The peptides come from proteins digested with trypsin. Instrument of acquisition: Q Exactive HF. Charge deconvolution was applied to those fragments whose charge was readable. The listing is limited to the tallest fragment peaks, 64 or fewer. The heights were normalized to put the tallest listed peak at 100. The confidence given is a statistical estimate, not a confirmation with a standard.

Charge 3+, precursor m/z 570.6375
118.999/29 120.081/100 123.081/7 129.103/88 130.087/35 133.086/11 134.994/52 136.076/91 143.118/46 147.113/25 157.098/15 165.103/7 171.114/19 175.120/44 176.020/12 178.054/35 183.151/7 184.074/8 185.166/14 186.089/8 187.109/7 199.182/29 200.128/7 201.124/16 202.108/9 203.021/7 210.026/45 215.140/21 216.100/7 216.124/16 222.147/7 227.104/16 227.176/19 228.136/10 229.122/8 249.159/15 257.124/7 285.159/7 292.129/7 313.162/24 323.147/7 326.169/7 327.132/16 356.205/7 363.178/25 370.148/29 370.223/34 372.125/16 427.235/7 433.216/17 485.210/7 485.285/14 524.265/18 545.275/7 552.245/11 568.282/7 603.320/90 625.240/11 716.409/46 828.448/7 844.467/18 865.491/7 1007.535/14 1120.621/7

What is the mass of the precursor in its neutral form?
1708.891 Da, the result of (m/z minus 1.00728) times 3.

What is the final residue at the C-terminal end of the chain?
Arginine, symbol R.

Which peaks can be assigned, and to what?
175.120 y1 +R, 433.216 y4 +NGS, 603.320 y6 +GL, 716.409 y7 +I, 844.467 y8 +Q, 1007.535 y9 +Y, 1120.621 y10 +I, 171.114 b2 +GL, 285.159 b3 +N, 427.235 b5 +AA, 143.118 a2, 257.124 NAA internal, 568.282 YIYQ internal, 136.076 imm. Y

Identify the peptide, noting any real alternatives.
{"GLNAAYIYQIGLNGSR": "firm"}

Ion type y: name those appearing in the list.
y1, y4, y6, y7, y8, y9 and y10.